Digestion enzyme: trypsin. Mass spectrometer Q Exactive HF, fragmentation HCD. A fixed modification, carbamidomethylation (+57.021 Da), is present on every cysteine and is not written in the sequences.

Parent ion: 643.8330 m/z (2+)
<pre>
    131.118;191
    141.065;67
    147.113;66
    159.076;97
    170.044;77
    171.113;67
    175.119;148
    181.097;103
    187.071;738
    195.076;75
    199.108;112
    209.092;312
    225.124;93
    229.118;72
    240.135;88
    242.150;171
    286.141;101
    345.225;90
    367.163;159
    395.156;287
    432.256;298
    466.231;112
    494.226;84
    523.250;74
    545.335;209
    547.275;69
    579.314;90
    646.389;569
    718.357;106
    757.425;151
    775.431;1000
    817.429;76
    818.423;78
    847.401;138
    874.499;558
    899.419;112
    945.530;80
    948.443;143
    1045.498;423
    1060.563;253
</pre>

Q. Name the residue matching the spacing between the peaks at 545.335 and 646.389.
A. A gap of 101.054 fits threonine (T), residue mass 101.048.

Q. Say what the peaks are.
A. y1 +R (175.119) | y3 +GL (345.225) | y4 +S (432.256) | y5 +L (545.335) | y6 +T (646.389) | y7 +E (775.431) | y8 +V (874.499) | y10 +GE (1060.563) | y11(2+) +P (579.314) | y7-H2O (757.425) | b2-H2O (209.092) | b4-H2O (395.156) | b5-H2O (494.226) | a2 (199.108) | internal-GE-CO (159.076) | internal-GL (171.113) | internal-GE (187.071) | internal-EV (229.118) | internal-GEV (286.141)

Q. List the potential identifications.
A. {"EPGEVETLSGLR": 0.99}